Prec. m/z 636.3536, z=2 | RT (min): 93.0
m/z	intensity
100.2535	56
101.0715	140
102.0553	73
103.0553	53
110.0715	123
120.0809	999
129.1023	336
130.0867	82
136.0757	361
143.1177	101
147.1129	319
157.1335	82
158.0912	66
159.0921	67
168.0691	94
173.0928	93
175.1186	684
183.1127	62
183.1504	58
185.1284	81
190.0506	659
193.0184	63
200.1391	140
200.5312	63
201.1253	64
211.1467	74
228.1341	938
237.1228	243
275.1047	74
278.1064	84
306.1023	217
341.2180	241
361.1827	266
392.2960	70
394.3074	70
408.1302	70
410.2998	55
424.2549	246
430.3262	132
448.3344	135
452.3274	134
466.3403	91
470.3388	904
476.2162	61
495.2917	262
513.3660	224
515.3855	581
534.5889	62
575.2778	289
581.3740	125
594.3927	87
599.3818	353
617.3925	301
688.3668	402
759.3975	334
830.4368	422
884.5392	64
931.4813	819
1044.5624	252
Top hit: [Carbamyl]-AILTAAIVDADR
Match probability: 99%
Lower-ranked matches: nothing close
PTMs: carbamylation on the N-terminus
Formula: C54H94N16O19
Taxon: Homo sapiens
Stretches of unproven order: A1-I2, V8-D9, A10-D11
Matched peaks: y1-NH3 at 158.0912, y1 at 175.1186, a2 at 200.1391, b2 at 228.1341, b3 at 341.2180, y3 at 361.1827, b4-H2O at 424.2549, b5-H2O at 495.2917, y5 at 575.2778, y6 at 688.3668, y7 at 759.3975, y8 at 830.4368, y9 at 931.4813, y10 at 1044.5624

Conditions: Sample source (organism): Homo sapiens. Conditions of this sample: material: liver tissue; method: LC-MS/MS, Q Exactive HF. Protease used: trypsin. The fragments were produced by HCD.